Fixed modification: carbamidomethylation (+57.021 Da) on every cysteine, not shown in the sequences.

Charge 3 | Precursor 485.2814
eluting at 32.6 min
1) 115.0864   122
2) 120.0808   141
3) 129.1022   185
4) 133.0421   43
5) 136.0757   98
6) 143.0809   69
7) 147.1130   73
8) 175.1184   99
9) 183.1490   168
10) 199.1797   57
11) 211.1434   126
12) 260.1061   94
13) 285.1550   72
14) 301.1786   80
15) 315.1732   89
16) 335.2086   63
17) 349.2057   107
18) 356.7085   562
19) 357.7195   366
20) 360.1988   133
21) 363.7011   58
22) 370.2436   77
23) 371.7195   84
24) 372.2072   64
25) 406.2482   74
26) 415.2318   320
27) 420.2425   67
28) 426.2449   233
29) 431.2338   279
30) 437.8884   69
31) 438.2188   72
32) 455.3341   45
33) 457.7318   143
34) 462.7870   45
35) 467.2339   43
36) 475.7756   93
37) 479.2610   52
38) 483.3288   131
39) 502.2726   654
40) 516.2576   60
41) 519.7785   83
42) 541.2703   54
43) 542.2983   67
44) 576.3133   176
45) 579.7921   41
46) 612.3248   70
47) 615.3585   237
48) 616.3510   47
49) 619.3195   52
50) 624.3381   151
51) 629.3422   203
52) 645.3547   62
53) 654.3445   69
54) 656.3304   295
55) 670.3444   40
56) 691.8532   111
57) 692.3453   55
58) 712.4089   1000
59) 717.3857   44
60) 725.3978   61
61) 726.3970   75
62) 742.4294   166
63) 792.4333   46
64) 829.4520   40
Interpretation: MQKQLLPLAAGQR
Probability: 99%
Lower-ranked matches: nothing close
Mods: none
Formula: C63H112N20O17S
Calculated monoisotopic mass: 1452.8235 Da
Mass error: -0.8 ppm
Measured neutral mass: 1452.822 Da
Residues whose order the peaks leave open: M1-Q2, K3-Q4, G11-Q12
Identified fragments:
ion	m/z
internal-AA-CO	115.0864
internal-AA	143.0809
y1+	175.1184
internal-LP-CO	183.1490
internal-LP	211.1434
b2+	260.1061
b5++	315.1732
y7++	356.7085
y3+	360.1988
internal-KQL	370.2436
b6++	371.7195
b7++	420.2425
y4+	431.2338
internal-KQLL	483.3288
y5+	502.2726
b4+	516.2576
b5-NH3+	612.3248
y6+	615.3585
b5+	629.3422
y7+	712.4089
b6-NH3+	725.3978
b6+	742.4294

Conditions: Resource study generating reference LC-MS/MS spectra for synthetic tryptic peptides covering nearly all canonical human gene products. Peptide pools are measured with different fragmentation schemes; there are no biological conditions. Sample conditions: run type: standard. Method used for fragmentation: HCD. Sample: chemically synthesised peptides.